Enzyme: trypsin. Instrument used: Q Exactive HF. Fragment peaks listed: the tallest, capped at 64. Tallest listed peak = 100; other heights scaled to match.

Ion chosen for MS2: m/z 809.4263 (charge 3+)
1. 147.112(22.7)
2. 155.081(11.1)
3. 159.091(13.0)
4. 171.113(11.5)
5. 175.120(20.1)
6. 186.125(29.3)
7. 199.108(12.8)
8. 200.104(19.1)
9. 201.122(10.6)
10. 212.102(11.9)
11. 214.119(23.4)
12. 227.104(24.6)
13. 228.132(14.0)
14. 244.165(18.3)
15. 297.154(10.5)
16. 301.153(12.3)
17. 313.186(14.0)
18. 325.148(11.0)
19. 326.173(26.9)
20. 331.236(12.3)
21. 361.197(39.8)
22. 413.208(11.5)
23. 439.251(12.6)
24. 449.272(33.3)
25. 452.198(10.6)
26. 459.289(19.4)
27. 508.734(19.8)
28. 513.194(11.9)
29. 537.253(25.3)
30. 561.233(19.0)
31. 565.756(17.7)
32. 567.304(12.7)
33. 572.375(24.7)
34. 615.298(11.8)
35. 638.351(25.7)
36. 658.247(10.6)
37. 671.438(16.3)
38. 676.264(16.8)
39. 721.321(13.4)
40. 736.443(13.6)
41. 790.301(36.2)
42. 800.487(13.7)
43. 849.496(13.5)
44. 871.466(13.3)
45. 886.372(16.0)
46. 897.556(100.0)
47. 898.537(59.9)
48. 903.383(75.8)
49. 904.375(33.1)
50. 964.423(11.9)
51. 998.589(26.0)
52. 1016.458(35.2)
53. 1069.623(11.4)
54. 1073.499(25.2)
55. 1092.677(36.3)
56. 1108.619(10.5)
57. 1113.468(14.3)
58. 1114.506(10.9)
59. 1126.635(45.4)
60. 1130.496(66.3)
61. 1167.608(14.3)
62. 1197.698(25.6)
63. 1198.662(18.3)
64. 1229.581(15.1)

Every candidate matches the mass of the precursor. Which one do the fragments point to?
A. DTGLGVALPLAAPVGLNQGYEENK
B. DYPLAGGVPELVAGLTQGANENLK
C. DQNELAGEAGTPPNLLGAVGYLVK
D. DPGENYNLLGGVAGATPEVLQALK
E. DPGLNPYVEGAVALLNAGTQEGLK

Choice D (DPGENYNLLGGVAGATPEVLQALK). In terms of matched b and y ions, the counts are 1 for A, 1 for B, 1 for C, 20 for D and 1 for E.

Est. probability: 85%
Close rivals: PDGENYNLLGGVAGATPEVLQALK (10%)
Ions assigned (best match): 147.112 y(1) | 155.081 int PG | 171.113 int LG | 199.108 int TP | 200.104 int QA | 214.119 int GGV | 227.104 int PE | 228.132 int NL | 301.153 int AGAT | 313.186 int LQA | 326.173 int PEV | 331.236 y(3) | 439.251 int PEVL | 449.272 y(8)^2+ | 459.289 y(4) | 513.194 b(5) | 561.233 int PGENY | 572.375 y(5) | 638.351 int PEVLQA | 658.247 b(6)-H2O | 671.438 y(6) | 676.264 b(6) | 790.301 b(7) | 800.487 y(7) | 886.372 b(8)-NH3 | 897.556 y(8) | 903.383 b(8) | 998.589 y(9) | 1016.458 b(9) | 1069.623 y(10) | 1073.499 b(10) | 1108.619 y(11)-H2O | 1113.468 b(11)-NH3 | 1126.635 y(11) | 1130.496 b(11) | 1197.698 y(12) | 1229.581 b(12)